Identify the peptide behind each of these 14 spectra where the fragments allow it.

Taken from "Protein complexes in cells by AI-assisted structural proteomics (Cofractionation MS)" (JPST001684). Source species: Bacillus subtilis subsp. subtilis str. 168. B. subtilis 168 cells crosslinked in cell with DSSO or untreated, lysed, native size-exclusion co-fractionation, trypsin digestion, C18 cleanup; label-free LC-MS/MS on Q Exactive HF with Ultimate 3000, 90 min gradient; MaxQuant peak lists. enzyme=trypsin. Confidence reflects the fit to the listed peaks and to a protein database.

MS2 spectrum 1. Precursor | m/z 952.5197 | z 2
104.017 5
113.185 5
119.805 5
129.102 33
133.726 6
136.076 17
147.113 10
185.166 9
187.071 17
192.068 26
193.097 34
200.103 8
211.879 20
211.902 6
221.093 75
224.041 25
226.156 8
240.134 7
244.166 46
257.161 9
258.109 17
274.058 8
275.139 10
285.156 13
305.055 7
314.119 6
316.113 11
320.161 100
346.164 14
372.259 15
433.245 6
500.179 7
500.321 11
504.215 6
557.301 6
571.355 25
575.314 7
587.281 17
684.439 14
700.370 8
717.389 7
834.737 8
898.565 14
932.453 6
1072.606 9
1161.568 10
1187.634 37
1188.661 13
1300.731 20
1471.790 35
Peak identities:
* 129.102 = y1-H2O
* 136.076 = immonium Y
* 147.113 = y1
* 193.097 = a2
* 200.103 = int(AQ)
* 221.093 = b2
* 226.156 = y2-H2O
* 244.166 = y2
* 257.161 = int(QK)
* 285.156 = int(LGN)
* 320.161 = b3
* 372.259 = y3
* 433.245 = b4
* 500.321 = y4
* 504.215 = int(IDC[+71.0371]T)
* 571.355 = y5
* 587.281 = b6-NH3
* 684.439 = y6
* 700.370 = b7-NH3
* 717.389 = b7
* 898.565 = y8
* 1072.606 = y9
* 1187.634 = y10
* 1300.731 = y11
* 1471.790 = y13
Best hit: GYVLGNIDC[+71.0371]TIIAQKPK, 0.90
Species: Bacillus subtilis

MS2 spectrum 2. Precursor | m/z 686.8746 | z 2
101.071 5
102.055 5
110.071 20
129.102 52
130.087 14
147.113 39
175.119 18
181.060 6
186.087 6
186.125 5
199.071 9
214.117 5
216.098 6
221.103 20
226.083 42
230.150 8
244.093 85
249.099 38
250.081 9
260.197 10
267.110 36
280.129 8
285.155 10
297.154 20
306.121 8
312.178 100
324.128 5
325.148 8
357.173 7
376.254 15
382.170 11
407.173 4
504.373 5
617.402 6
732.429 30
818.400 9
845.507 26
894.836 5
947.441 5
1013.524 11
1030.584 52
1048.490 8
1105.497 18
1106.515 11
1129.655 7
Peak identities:
* 101.071 = immonium Q
* 102.055 = a1
* 129.102 = y1-H2O
* 130.087 = y1-NH3
* 147.113 = y1
* 186.087 = int(GQ)
* 186.125 = int(NV-CO)
* 214.117 = int(NV)
* 216.098 = a2
* 226.083 = b2-H2O
* 230.150 = int(TK)
* 244.093 = b2
* 285.155 = int(VGQ)
* 325.148 = b3-H2O
* 376.254 = y3
* 382.170 = b4-H2O
* 617.402 = y5
* 732.429 = y6
* 845.507 = y7
* 1030.584 = y9
* 1129.655 = y10
Best hit: ENVGQIDQITKK, 0.99
PTMs: none
Cleavages seen: 7 of 11
Species: Bacillus subtilis

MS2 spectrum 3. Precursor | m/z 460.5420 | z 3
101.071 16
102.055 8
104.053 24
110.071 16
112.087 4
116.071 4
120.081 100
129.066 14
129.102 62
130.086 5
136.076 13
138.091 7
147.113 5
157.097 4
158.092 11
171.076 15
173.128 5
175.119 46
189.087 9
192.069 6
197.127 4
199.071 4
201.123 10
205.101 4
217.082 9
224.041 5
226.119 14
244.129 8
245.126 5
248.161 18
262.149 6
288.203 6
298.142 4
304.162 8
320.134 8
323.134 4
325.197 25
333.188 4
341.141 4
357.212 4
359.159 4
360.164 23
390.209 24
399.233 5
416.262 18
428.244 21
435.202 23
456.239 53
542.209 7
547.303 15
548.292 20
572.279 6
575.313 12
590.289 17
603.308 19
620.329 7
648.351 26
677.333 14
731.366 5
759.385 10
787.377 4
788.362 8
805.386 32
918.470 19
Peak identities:
* 102.055 = a1
* 104.053 = immonium M
* 112.087 = immonium R-NH3
* 158.092 = y1-NH3
* 175.119 = y1
* 217.082 = a2
* 245.126 = y2-NH3
* 262.149 = y2
* 333.188 = y3
* 390.209 = y4
* 542.209 = b5-H2O
* 572.279 = y6-H2O
* 590.289 = y6
Best hit: EDVDTMVEAGASR, 0.90
PTMs: none
Cleavages seen: 5 of 12
Species: Bacillus subtilis

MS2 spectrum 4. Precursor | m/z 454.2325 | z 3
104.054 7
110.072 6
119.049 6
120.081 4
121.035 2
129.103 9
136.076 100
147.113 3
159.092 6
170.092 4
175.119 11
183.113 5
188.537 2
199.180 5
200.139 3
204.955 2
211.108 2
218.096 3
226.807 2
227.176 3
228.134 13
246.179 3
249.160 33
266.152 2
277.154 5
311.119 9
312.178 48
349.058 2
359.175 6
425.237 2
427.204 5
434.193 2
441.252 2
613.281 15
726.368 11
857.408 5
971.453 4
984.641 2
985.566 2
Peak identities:
* 104.054 = immonium M
* 110.072 = immonium H
* 136.076 = immonium Y
* 159.092 = immonium W
* 175.119 = y1
* 199.180 = int(LL-CO)
* 200.139 = int(LN-CO)
* 227.176 = int(LL)
* 228.134 = int(LN)
* 249.160 = a2
* 277.154 = b2
* 312.178 = y2
* 359.175 = int(LNM)
* 427.204 = y3
* 613.281 = y4
* 726.368 = y5
* 857.408 = y6
* 971.453 = y7
Best hit: YLLNMLWDHR, 0.99
PTMs: none
Cleavages seen: 8 of 9
Species: Bacillus subtilis

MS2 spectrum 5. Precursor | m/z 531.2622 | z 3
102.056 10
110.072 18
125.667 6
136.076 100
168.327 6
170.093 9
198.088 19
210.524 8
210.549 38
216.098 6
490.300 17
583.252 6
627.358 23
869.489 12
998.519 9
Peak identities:
* 102.056 = immonium E
* 110.072 = immonium H
* 136.076 = immonium Y
* 198.088 = b2-H2O
* 216.098 = b2
* 490.300 = y4
* 627.358 = y5
* 869.489 = y7
* 998.519 = y8
Best hit: QSYGSAEEIHTITR, 0.90
PTMs: none
Cleavages seen: 5 of 13
Species: Bacillus subtilis

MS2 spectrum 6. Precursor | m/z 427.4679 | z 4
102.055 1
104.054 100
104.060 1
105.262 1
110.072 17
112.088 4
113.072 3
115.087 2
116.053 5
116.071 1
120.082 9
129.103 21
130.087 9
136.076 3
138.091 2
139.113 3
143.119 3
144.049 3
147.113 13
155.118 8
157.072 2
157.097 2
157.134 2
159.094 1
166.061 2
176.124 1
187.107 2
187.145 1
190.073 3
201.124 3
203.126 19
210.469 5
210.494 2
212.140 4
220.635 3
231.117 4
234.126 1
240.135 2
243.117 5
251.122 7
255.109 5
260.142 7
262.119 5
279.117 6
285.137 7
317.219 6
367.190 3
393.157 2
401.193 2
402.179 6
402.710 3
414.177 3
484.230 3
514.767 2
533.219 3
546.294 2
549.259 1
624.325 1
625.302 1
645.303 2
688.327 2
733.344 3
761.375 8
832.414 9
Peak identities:
* 102.055 = immonium E
* 110.072 = immonium H
* 120.082 = immonium F
* 129.103 = y1-H2O
* 130.087 = y1-NH3
* 147.113 = y1
* 285.137 = b2
* 317.219 = y3
* 414.177 = b3
* 514.767 = b9-H2O²⁺
* 546.294 = y6
* 624.325 = b5
* 761.375 = b6
* 832.414 = b7
Best hit: FHEPLHALTDGGDGLK, 0.99
PTMs: none
Cleavages seen: 8 of 15
Species: Bacillus subtilis

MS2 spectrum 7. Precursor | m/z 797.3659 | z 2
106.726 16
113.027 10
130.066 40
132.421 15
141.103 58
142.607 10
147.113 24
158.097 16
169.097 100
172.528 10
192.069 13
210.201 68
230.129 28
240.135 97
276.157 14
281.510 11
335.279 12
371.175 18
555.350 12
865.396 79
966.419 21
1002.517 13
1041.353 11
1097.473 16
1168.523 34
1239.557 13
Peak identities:
* 147.113 = y1
* 230.129 = a2
* 240.135 = int(APA)
* 276.157 = y2
* 371.175 = int(PAAM)
* 865.396 = y7
* 1168.523 = y10
* 1239.557 = y11
Best hit: WAPAAMTPFTEDEK, 0.90
PTMs: none
Cleavages seen: 5 of 13
Species: Bacillus subtilis

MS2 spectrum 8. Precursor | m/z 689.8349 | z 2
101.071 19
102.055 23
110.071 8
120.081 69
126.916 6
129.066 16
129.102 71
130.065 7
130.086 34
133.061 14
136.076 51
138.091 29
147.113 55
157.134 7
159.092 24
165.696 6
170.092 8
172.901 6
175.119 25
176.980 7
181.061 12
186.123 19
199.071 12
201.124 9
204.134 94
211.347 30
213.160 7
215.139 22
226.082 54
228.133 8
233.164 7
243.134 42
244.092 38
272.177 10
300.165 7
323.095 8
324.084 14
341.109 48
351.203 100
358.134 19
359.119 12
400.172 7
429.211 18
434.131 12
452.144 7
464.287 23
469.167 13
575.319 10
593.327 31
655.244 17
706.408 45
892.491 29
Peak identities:
* 101.071 = immonium Q
* 102.055 = a1
* 120.081 = immonium F
* 129.102 = y1-H2O
* 130.086 = y1-NH3
* 147.113 = y1
* 159.092 = immonium W
* 186.123 = y2-H2O
* 204.134 = y2
* 215.139 = int(LE-CO)
* 226.082 = b2-H2O
* 243.134 = int(LE)
* 244.092 = b2
* 341.109 = b3-H2O
* 351.203 = y3
* 358.134 = int(NDQ)
* 359.119 = b3
* 429.211 = int(WLE)
* 464.287 = y4
* 469.167 = b4-H2O
* 575.319 = y5-H2O
* 593.327 = y5
* 655.244 = b5-H2O
* 706.408 = y6
* 892.491 = y7
Best hit: ENDQWLEIFGK, 0.99
PTMs: none
Cleavages seen: 9 of 10
Species: Bacillus subtilis

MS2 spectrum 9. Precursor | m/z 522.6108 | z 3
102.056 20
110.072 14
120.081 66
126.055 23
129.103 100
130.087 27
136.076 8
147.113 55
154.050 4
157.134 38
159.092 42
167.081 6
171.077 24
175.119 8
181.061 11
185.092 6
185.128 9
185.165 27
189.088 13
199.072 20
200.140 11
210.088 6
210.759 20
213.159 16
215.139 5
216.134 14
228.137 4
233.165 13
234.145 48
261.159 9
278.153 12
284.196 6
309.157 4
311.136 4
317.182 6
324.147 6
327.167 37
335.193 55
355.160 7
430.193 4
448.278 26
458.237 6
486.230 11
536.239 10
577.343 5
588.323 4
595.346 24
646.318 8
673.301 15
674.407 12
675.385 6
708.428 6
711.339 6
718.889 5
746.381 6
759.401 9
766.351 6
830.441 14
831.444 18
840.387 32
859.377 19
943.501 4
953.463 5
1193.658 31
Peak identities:
* 102.056 = a1
* 120.081 = immonium F
* 129.103 = y1-H2O
* 130.087 = y1-NH3
* 147.113 = y1
* 189.088 = a2
* 199.072 = b2-H2O
* 215.139 = int(IT)
* 216.134 = y2-H2O
* 228.137 = int(GVA)
* 233.165 = int(LF-CO)
* 234.145 = y2
* 261.159 = int(LF)
* 317.182 = y3-H2O
* 335.193 = y3
* 355.160 = b4-H2O
* 448.278 = y4
* 486.230 = int(AREE)
* 588.323 = y10-H2O²⁺
* 595.346 = y5
* 708.428 = y6
* 711.339 = b7-H2O
* 718.889 = y13²⁺
* 840.387 = b8-H2O
* 953.463 = b9-H2O
* 1193.658 = y10
Best hit: ESGVAREELFITSK, 0.99
PTMs: none
Cleavages seen: 8 of 13
Species: Bacillus subtilis

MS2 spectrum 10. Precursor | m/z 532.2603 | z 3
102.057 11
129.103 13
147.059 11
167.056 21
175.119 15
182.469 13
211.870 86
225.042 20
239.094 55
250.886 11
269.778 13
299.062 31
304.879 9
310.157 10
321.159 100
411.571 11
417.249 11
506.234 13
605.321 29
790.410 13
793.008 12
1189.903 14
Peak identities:
* 102.057 = immonium E
* 175.119 = y1
* 417.249 = y3
* 506.234 = b4
* 605.321 = y5
* 790.410 = y7
Best hit: M(ox)RTTPMANASTIER, 0.75; else MRTTPM(ox)ANASTIER, 0.15
Localization is not certain.
Species: Bacillus subtilis

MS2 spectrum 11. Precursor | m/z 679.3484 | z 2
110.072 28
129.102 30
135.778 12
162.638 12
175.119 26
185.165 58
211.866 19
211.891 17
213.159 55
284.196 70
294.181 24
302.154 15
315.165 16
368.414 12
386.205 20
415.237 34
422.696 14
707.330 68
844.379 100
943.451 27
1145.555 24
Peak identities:
* 110.072 = immonium H
* 175.119 = y1
* 185.165 = a2
* 213.159 = b2
* 284.196 = b3
* 302.154 = int(VAM)
* 415.237 = b4
* 422.696 = y8²⁺
* 707.330 = y7
* 943.451 = y9
Best hit: IVAMVHGETSTGR, 0.99
PTMs: none
Cleavages seen: 6 of 12
Species: Bacillus subtilis

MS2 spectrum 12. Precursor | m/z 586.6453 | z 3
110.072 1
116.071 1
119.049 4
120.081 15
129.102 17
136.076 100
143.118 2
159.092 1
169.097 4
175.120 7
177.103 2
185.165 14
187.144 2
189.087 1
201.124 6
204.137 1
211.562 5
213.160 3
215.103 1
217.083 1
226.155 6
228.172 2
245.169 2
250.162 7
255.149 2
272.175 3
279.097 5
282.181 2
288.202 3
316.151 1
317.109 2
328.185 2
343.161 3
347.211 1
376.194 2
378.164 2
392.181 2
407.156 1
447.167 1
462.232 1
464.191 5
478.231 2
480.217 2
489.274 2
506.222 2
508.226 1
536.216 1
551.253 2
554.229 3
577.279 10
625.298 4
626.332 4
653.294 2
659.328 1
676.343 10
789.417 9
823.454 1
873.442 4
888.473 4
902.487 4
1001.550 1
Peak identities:
* 110.072 = immonium H
* 136.076 = immonium Y
* 175.120 = y1
* 185.165 = a2
* 201.124 = int(IS)
* 213.160 = b2
* 215.103 = int(VD)
* 316.151 = int(DIS)
* 317.109 = int(SND)
* 328.185 = b3
* 376.194 = y3
* 489.274 = y4
* 626.332 = y5
* 659.328 = y11²⁺
* 902.487 = y7
* 1001.550 = y8
Best hit: LVDISNDVIYHISNR, 0.99
PTMs: none
Cleavages seen: 9 of 14
Species: Bacillus subtilis

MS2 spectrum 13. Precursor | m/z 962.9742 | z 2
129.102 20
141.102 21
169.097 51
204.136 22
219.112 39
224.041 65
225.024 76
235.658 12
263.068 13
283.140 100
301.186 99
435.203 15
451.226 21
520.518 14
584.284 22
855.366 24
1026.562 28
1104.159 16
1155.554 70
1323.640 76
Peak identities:
* 129.102 = y1-H2O
* 141.102 = int(PA-CO)
* 169.097 = int(PA)
* 204.136 = y2
* 219.112 = b2
* 283.140 = int(PAN)
* 301.186 = y3
* 451.226 = int(PANPA)
* 584.284 = b6-H2O
* 1155.554 = y11
* 1323.640 = y13
Best hit: FATPANPAPQLSENGEPGK, 0.90
PTMs: none
Cleavages seen: 5 of 18
Species: Bacillus subtilis

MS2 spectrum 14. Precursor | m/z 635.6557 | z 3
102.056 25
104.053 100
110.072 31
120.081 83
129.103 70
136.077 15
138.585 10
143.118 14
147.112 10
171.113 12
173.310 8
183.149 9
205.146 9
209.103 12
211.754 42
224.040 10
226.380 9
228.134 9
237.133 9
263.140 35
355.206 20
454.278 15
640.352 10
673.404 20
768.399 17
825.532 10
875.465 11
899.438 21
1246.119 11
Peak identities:
* 102.056 = immonium E
* 104.053 = immonium M
* 110.072 = immonium H
* 120.081 = immonium F
* 129.103 = y1-H2O
* 143.118 = int(AV-CO)
* 147.112 = y1
* 171.113 = int(AV)
* 209.103 = int(HA)
* 228.134 = int(LN)
* 237.133 = int(VH)
* 355.206 = y3
* 454.278 = y4
* 673.404 = b6
* 768.399 = y7
* 875.465 = b8
* 899.438 = y8
Best hit: KAVLNFMAMMENAVHAK, 0.90
PTMs: none
Cleavages seen: 7 of 16